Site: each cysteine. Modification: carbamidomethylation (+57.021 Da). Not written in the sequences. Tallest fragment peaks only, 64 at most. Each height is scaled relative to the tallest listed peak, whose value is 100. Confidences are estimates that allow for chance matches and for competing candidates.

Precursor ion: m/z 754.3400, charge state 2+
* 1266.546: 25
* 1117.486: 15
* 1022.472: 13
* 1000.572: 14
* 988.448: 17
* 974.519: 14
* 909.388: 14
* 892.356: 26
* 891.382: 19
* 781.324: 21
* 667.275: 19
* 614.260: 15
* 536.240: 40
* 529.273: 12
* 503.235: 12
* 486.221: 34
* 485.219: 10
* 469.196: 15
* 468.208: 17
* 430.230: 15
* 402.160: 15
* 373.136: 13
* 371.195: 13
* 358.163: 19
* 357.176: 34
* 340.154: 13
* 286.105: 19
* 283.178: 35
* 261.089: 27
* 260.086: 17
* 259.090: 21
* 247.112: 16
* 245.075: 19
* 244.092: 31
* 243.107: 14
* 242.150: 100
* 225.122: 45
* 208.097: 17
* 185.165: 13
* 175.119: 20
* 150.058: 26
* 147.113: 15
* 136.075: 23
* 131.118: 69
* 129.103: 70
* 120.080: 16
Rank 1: LQDEIQNMKEEM 0.99
Modifications: none
Elemental formula: C61H102N16O24S2
Calculated monoisotopic mass: 1506.6694 Da
Bonds covered: 8 of 11
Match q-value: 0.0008
Protein: Vimentin (Vim, P31000)
Residues: 365-376
Precursor neutral mass: 1506.665 Da
Cleavage: one end was not made by the enzyme
Stretches of unproven order: L1-Q2, K9-E11
Ions assigned:
mz,ion
242.150,b2
225.122,b2-NH3
536.240,y4
486.221,b4
357.176,b3
244.092,int QD
261.089,y2-H2O
892.356,y7-NH3
150.058,y1
1266.546,y10
781.324,y6
667.275,y5
891.382,y7-H2O
245.075,int DE
358.163,int DEI
468.208,b4-H2O
469.196,b4-NH3
243.107,int QN
909.388,y7
1022.472,y8
371.195,int EIQ
373.136,int QDE
340.154,b3-NH3

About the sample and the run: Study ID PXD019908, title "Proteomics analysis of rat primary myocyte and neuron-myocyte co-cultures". The sample is from Rattus norvegicus. The proteins were cleaved with trypsin. Mass spectrometer used: Q Exactive.